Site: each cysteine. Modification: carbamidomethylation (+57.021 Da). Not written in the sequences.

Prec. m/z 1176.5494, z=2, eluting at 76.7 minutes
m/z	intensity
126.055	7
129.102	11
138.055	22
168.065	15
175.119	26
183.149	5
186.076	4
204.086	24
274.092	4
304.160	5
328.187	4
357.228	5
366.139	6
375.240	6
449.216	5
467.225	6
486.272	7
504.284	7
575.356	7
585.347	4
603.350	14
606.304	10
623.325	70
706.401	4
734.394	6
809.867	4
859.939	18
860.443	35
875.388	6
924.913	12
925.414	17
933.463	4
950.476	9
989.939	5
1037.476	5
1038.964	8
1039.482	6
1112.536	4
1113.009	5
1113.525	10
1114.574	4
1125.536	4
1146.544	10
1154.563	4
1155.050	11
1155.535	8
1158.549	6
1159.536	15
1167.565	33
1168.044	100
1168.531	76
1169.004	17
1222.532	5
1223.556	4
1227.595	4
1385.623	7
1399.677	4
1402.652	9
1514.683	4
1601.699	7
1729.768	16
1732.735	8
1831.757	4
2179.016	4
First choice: KFVEVMSEYNATQSDYRER (99%)
Modifications: none
Molecular formula: C101H154N28O35S
Monoisotopic mass: 2351.0852 Da
Precursor mass error: -0.4 ppm
Cleavages seen: 12 of 18
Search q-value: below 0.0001
Species: Mus musculus
Neutral mass: 2351.084 Da
Stretches of unproven order: K1-F2, S7-E8, A11-T12, Q13-D15, Y16-R17
Peak labels: y1 (175.119); y2 (304.160); VEV internal (328.187); b3-H2O (357.228); b3 (375.240); YRE internal (449.216); b4-H2O (486.272); b4 (504.284); a5 (575.356); b5-H2O (585.347); b5 (603.350); y4-NH3 (606.304); y4 (623.325); a6 (706.401); b6 (734.394); y13++ (809.867); y14++ (875.388); y15++ (924.913); y15++ iso1 (925.414); b8 (950.476); y8-NH3 (1037.476); y17++ (1038.964); b9 (1113.525); y9 (1125.536); parent-H2O++ (1167.565); parent-NH3++ (1168.044); y10-NH3 (1222.532); b10 (1227.595); y11-NH3 (1385.623); b12 (1399.677); y11 (1402.652); y13-NH3 (1601.699); b15 (1729.768); y14-NH3 (1732.735); y15-NH3 (1831.757)

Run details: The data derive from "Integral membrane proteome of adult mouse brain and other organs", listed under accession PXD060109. The sample derives from Mus musculus. Experimental condition: genotype: wild type; material: forebrain; extract: integral membrane fraction (carbonate-extracted); time: adult. Digested with trypsin.